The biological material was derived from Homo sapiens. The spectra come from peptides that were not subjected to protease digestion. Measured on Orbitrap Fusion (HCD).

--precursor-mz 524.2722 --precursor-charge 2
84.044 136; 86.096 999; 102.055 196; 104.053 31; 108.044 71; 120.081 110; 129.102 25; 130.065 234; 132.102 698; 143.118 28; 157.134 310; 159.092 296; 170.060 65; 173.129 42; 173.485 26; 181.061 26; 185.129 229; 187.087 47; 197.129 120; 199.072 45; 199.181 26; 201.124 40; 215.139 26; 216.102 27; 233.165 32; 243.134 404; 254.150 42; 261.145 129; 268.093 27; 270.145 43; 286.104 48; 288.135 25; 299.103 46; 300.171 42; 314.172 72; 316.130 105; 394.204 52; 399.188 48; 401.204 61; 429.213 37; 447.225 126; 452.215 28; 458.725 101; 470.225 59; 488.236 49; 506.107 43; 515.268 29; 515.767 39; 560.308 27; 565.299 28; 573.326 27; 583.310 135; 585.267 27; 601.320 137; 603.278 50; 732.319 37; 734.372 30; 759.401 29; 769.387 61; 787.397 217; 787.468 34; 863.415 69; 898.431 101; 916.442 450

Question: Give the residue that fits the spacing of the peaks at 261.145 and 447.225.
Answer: The gap comes to 186.080. The residue that fits is tryptophan (W), residue mass 186.079.

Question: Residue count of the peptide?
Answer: 9 residues.

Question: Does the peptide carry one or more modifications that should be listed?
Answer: No, none to report.

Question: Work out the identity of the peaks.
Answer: {"132.102": "y1", "261.145": "y2", "447.225": "y3", "560.308": "y4", "734.372": "y6", "863.415": "y7", "185.129": "b2", "314.172": "b3", "401.204": "b4", "488.236": "b5", "601.320": "b6", "787.397": "b7", "916.442": "b8", "243.134": "y2-H2O", "429.213": "y3-H2O", "470.225": "b5-H2O", "583.310": "b6-H2O", "769.387": "b7-H2O", "898.431": "b8-H2O", "157.134": "a2", "573.326": "a6", "759.401": "a7", "515.268": "parent-H2O²⁺", "173.129": "int(SL-CO)", "201.124": "int(SL)", "288.135": "int(WE-CO)", "300.171": "int(LW)", "316.130": "int(WE)", "84.044": "immonium E-H2O", "86.096": "immonium L/I", "102.055": "immonium E", "159.092": "immonium W"}

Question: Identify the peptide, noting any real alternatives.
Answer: ALESSLWEL
Estimated probability: 99%

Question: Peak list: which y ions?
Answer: y1, y2, y3, y4, y6 and y7.

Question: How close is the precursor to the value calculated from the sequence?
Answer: The error is +1.4 ppm relative to the theoretical m/z of 524.2715.

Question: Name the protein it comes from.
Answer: Nucleolar complex protein 4 homolog (NOC4L, Q9BVI4), residues 430 to 438.